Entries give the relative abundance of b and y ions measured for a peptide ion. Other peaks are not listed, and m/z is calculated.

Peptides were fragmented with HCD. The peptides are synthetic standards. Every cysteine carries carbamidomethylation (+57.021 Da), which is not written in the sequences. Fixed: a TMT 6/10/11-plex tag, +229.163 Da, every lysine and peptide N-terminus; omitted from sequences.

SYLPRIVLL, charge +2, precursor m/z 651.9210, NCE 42
132.102 30 y1 | 245.186 130 y2 |
317.202 260 b1 | 423.755 589 b5++ |
480.266 410 b2 | 529.832 150 b7++ |
586.374 60 b8++ | 593.350 999 b3 |
613.440 10 y5 | 690.402 30 b4 |
710.492 170 y6 | 823.576 60 y7 |
986.640 90 y8

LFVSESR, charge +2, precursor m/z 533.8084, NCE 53
175.119 769 y1 | 262.151 949 y2 |
343.254 999 b1 | 391.194 40 y3 |
478.226 80 y4 | 490.323 859 b2 |
577.294 40 y5 | 589.391 220 b3 |
676.423 90 b4 | 724.362 40 y6

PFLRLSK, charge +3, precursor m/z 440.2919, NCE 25
232.158 100 y2++ | 288.700 90 y3++ |
327.223 20 b1 | 366.750 60 y4++ |
372.242 759 b4++ | 376.276 400 y1 |
423.292 70 y5++ | 428.784 70 b5++ |
463.308 999 y2 | 472.300 120 b6++ |
474.291 599 b2 | 496.826 80 y6++ |
576.392 779 y3 | 587.375 340 b3

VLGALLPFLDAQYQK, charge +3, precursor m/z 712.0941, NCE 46
329.239 230 b1 | 376.276 300 y1 |
442.323 150 b2 | 499.344 330 b3 |
504.334 250 y2 | 570.381 999 b4 |
667.398 210 y3 | 683.465 809 b5 |
795.456 40 y4 | 796.549 320 b6 |
866.493 40 y5 | 981.520 30 y6 |
1040.671 10 b8 | 1094.604 10 y7

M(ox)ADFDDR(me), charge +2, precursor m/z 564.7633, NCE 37
189.135 480 y1 | 304.162 999 y2 |
377.206 30 b1 | 419.188 20 y3 |
563.270 40 b3 | 566.257 190 y4 |
681.284 30 y5 | 710.338 10 b4 |
752.321 120 y6 | 825.365 70 b5 |
940.392 20 b6

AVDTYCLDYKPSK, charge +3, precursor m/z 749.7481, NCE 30
301.207 70 b1 | 376.276 80 y1 |
400.276 50 b2 | 459.313 60 y4++ |
515.303 200 b3 | 540.845 999 y5++ |
560.361 380 y3 | 598.358 60 y6++ |
616.350 40 b4 | 654.900 20 y7++ |
734.915 50 y8++ | 779.414 40 b5 |
816.447 40 y9++ | 844.442 430 b10++ |
866.971 230 y10++ | 917.618 40 y4 |
924.484 80 y11++ | 939.444 40 b6 |
974.018 80 y12++ | 1080.682 30 y5 |
1167.555 420 b8 | 1195.709 20 y6

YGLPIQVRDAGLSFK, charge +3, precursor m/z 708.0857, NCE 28
376.276 285 y1 | 393.234 228 b1 |
450.255 228 b2 | 523.344 171 y2 |
561.827 29 y8++ | 563.339 856 b3 |
578.856 171 b8++ | 610.376 428 y3 |
636.369 457 b9++ | 660.392 29 b4 |
671.888 57 b10++ | 675.391 57 y10++ |
700.398 29 b11++ | 723.460 86 y4 |
731.933 29 y11++ | 756.940 57 b12++ |
773.476 314 b5 | 780.459 999 y12++ |
800.456 114 b13++ | 837.001 114 y13++ |
851.519 342 y6 | 865.512 714 y14++ |
873.991 86 b14++ | 901.534 200 b6 |
966.546 342 y7 | 1000.603 57 b7 |
1271.731 57 b9